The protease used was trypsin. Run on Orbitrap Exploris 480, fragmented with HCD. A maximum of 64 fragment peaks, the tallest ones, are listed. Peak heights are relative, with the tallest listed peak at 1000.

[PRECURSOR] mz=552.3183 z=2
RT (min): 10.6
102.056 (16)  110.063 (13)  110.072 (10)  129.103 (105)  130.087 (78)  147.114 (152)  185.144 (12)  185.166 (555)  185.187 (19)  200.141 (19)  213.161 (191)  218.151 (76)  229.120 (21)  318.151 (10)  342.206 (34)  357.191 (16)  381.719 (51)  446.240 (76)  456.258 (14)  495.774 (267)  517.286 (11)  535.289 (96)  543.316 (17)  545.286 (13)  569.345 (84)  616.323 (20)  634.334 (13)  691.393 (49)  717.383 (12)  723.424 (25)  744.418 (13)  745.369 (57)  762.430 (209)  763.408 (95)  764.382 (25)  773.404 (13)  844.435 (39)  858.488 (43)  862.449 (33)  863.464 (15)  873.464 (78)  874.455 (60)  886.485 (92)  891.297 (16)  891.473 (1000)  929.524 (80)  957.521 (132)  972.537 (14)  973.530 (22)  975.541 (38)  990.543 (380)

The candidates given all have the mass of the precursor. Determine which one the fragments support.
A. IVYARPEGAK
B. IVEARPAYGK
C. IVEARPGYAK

Answer: C
b and y ions matched to peaks: 9 for A, 13 for B and 16 for C.

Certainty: 0.99
Ions assigned: 102.056 [imm(E)], 129.103 [y1-H2O], 130.087 [y1-NH3], 147.114 [y1], 185.166 [a2], 200.141 [y2-H2O], 213.161 [b2], 218.151 [y2], 229.120 [int. VE], 342.206 [b3], 357.191 [int. EAR], 381.719 [y7²⁺], 446.240 [y8²⁺], 456.258 [int. VEAR], 495.774 [y9²⁺], 535.289 [y5], 543.316 [prec-H2O²⁺], 569.345 [b5], 691.393 [y6], 723.424 [b7], 762.430 [y7], 858.488 [a8], 873.464 [y8-H2O], 874.455 [y8-NH3], 886.485 [b8], 891.473 [y8], 929.524 [a9], 957.521 [b9], 972.537 [y9-H2O], 990.543 [y9]